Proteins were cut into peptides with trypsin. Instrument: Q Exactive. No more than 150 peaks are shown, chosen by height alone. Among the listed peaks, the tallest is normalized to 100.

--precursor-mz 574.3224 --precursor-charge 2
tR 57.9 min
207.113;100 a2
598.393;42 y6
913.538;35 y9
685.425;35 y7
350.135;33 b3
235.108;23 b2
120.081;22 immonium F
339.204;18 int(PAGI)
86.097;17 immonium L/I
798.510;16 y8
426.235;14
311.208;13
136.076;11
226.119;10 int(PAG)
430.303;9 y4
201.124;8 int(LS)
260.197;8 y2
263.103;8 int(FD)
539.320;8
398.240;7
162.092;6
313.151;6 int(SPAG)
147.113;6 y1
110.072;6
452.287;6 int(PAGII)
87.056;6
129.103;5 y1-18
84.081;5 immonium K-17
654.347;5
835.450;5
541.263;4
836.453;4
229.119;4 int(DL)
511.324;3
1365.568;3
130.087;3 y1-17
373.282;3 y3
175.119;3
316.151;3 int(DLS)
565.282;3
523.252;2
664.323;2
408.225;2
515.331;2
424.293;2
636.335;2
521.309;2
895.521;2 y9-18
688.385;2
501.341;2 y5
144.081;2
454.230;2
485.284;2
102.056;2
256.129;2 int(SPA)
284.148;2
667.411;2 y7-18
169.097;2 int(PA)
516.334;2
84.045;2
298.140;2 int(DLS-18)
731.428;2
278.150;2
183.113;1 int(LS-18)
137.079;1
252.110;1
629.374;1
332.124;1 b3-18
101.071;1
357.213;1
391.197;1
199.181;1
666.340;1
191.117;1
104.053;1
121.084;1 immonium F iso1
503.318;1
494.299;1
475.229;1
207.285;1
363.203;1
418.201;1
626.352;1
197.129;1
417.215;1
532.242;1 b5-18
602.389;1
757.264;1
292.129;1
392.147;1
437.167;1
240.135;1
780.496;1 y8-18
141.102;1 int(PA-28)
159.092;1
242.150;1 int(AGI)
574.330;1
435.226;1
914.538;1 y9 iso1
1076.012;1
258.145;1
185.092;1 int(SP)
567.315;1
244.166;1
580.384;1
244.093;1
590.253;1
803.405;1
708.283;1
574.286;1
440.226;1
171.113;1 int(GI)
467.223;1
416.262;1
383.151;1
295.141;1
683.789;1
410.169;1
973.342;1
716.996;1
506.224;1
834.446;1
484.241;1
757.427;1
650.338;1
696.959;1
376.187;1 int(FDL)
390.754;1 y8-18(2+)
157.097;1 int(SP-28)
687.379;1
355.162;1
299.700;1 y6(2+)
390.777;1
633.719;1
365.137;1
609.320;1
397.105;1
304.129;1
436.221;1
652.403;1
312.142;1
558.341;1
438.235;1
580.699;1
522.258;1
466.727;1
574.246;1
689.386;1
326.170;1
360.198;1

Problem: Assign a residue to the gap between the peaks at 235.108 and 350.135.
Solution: Subtraction gives 115.027, which matches the residue mass of aspartate (D) (115.027).

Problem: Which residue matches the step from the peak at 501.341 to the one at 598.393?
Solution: Spacing 97.052 -> proline (P), residue mass 97.053.

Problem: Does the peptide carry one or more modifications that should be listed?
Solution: No reportable modification.

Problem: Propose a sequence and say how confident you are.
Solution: SFDLSPAGIIK [0.99]
Further peaks fit a co-eluting peptide: YFFGDVQIR (2+, m/z 572.79): y1 175.119, y3 416.262, y4 515.331, y6 687.379, y7 834.446